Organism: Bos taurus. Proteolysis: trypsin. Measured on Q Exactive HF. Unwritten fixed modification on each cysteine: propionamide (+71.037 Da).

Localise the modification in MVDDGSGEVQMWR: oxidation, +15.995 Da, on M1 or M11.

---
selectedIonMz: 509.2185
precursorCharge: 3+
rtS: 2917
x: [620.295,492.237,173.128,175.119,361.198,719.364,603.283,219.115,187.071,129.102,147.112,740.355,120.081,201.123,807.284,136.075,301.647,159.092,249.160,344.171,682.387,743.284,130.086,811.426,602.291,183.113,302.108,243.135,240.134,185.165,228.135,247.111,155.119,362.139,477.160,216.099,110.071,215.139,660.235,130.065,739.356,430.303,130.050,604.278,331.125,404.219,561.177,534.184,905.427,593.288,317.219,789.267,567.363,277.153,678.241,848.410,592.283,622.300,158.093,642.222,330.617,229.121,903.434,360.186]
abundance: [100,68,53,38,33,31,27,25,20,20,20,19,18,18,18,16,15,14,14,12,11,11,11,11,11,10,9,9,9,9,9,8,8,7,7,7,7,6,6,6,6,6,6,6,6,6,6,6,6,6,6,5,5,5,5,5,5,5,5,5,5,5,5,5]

M1 is the site: M(+15.99)VDDGSGEVQMWR. The signal assigned to y3 at 492.237, y4 at 620.295 and y5 at 719.364 is compatible with M1 and not with M11.

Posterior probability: 0.99
Marked peaks:
158.093: y1-17
159.092: W immonium
175.119: y1
183.113: b2-64
187.071: internal GE
219.115: a2
228.135: internal VQ
247.111: b2
331.125: internal GSGE
344.171: y2-17
360.186: y5(2+)
361.198: y2
362.139: b3
477.160: b4
492.237: y3
534.184: b5
620.295: y4
660.235: b7-18
678.241: b7
719.364: y5
743.284: b8-64
789.267: b8-18
807.284: b8
848.410: y6
905.427: y7
Probable co-eluting peptide: SLTNDWEDHLAVK/3 at m/z 509.92, with y1 147.112, b2 201.123, y3 317.219, y4 430.303, y5 567.363, y6 682.387, y7 811.426